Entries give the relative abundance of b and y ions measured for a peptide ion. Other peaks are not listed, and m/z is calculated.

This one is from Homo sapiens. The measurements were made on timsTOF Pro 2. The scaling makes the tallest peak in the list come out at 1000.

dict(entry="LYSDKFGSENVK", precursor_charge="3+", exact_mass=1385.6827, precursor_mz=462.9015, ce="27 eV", peak_list=[(277.155,282,"b2"),(360.224,705,"y3"),(454.745,436,"y8++"),(555.775,551,"y10++"),(576.299,526,"y5"),(633.320,1000,"y6"),(637.307,654,"y11++"),(754.377,128,"b6"),(780.389,333,"y7"),(908.484,295,"y8"),(1023.511,397,"y9")])

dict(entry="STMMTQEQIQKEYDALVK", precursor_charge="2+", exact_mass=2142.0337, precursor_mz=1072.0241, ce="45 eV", peak_list=[(320.127,671,"b3"),(359.265,145,"y3"),(430.302,408,"y4"),(552.216,290,"b5"),(708.393,1000,"y6"),(937.375,171,"b8"),(965.530,290,"y8"),(1050.459,619,"b9"),(1093.589,132,"y9"),(1334.731,408,"y11"),(1692.880,145,"y14")])

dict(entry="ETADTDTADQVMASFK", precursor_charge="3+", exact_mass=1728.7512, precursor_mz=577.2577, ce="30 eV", peak_list=[(294.181,663,"y2"),(381.213,126,"y3"),(452.250,295,"y4"),(583.291,1000,"y5"),(633.236,484,"b6"),(682.359,779,"y6"),(925.445,232,"y8"),(1048.406,263,"b10")])

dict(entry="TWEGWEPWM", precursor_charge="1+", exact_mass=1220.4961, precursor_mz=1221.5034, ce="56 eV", peak_list=[(288.134,333,"b2"),(336.138,271,"y2"),(417.177,37,"b3"),(433.190,1000,"y3"),(474.198,172,"b4"),(562.233,439,"y4"),(660.278,289,"b5"),(748.312,95,"y5"),(789.320,487,"b6"),(805.334,161,"y6"),(886.373,106,"b7"),(934.376,157,"y7"),(1072.452,165,"b8"),(1120.456,37,"y8")])

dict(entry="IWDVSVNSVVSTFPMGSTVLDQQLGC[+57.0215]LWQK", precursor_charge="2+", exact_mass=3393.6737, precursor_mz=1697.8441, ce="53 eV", peak_list=[(574.335,333,"y4"),(700.366,1000,"b6"),(1000.510,900,"b9"),(1160.588,867,"y9"),(1275.615,367,"y10"),(1287.658,433,"b12"),(1434.726,767,"b13")])